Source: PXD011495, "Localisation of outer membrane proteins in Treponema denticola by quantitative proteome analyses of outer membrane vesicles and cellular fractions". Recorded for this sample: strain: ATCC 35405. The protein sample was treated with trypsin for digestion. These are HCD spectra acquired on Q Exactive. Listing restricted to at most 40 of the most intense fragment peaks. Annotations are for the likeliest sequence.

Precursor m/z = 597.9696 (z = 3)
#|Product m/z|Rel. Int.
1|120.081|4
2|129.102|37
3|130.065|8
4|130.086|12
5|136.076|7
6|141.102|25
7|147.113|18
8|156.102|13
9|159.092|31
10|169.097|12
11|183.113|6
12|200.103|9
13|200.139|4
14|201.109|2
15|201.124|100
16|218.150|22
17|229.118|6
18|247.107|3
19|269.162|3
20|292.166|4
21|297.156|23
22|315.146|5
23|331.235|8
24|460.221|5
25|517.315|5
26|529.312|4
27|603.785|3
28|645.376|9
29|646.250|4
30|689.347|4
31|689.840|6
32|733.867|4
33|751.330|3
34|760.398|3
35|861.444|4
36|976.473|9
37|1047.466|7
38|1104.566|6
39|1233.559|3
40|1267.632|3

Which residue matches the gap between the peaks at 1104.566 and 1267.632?
The gap amounts to 163.066; the matching residue is tyrosine (Y) at residue mass 163.063.

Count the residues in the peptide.
It has 16 residues.

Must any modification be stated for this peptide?
No modification to report.

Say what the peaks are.
y1 147.113
y2 218.150
y3 331.235
y4 517.315
y6 645.376
y7 760.398
y8 861.444
y9 976.473
y10 1104.566
y11 1267.632
y13++ 733.867
b2 229.118
y1-H2O 129.102
y1-NH3 130.086
y2-H2O 200.139
y12-H2O++ 689.347
y12-NH3++ 689.840
a2 201.124
internal PA-CO 141.102
internal PA 169.097
internal AQ 200.103
internal YK 292.166
internal PAQ 297.156
internal GAW 315.146
internal PAQY 460.221
imm Y 136.076
imm W 159.092

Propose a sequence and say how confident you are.
* DIPAQYKDTDGAWIAK	99%